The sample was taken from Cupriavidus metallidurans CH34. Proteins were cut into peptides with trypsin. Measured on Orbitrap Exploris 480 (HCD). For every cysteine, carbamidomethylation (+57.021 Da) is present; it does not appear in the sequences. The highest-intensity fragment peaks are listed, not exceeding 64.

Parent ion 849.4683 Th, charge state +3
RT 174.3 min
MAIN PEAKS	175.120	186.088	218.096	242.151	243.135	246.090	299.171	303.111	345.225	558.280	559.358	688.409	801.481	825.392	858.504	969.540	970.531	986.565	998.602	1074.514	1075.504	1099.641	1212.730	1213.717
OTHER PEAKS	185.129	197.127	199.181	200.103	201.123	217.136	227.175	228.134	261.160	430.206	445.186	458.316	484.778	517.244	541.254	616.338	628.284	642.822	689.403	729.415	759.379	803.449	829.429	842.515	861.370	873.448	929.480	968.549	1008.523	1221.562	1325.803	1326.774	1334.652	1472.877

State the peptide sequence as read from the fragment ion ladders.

The precursor m/z of 849.4683 at charge 3+ translates to a neutral mass of 2545.383 Da.

y series, C-terminal residue first, counted from water plus a proton (19.018):
y1 175.120: +156.102 = R
y3 345.225: +170.105 = a mass that would fit A + V, or G + L/I
y4 458.316: +113.091 = L/I
y5 559.358: +101.042 = T
y6 688.409: +129.051 = E
y7 801.481: +113.072 = L/I
y8 858.504: +57.023 = G
y9 986.565: +128.061 = Q
y10 1099.641: +113.076 = L/I
y11 1212.730: +113.089 = L/I
y12 1325.803: +113.073 = L/I
y13 1472.877: +147.074 = F
Remaining mass between the last y ion and MH+: 1073.51 = a gap, left open

In the b series, reading runs from the N-terminus and begins at a proton (1.007):
b2 246.090: +245.083 = a mass that would fit M + N
b3 303.111: +57.021 = G
b5 445.186: +142.075 = maybe A + A
b6 558.280: +113.094 = L/I
b? 1074.514: +516.234 = a gap, left open
b? 1334.652: +260.138 = a mass that would fit F + L/I, or L/I + M(+15.99)

That gives <245.083>G<142.075>L<516.234>FLLLQGLETL<170.105>R; these steps do not settle the rest. Each L may be isoleucine.

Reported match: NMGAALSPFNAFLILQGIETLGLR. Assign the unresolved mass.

- NM: calculated 245.083, observed 245.083
- AA: calculated 142.074, observed 142.075
- SPFNA: calculated 516.233, observed 516.234
- GL: calculated 170.106, observed 170.105
Its calculated mass is 2545.373 Da, and the precursor gives 2545.383.

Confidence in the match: 0.99
Assigned peaks:
  175.120 y(1)
  185.129 int AL
  186.088 int NA
  199.181 int LI-CO
  200.103 int GAA
  201.123 int LS
  218.096 a(2)
  227.175 int LI
  242.151 int LQ
  243.135 int IE
  246.090 b(2)
  261.160 int FL
  299.171 int LQG
  303.111 b(3)
  345.225 y(3)
  430.206 int PFNA
  445.186 b(5)
  458.316 y(4)
  484.778 y(9)-H2O²⁺
  541.254 b(6)-NH3
  558.280 b(6)
  559.358 y(5)
  628.284 b(7)-NH3
  688.409 y(6)
  801.481 y(7)
  858.504 y(8)
  968.549 y(9)-H2O
  969.540 y(9)-NH3
  986.565 y(9)
  1074.514 b(11)
  1099.641 y(10)
  1212.730 y(11)
  1221.562 b(12)
  1325.803 y(12)
  1334.652 b(13)
  1472.877 y(13)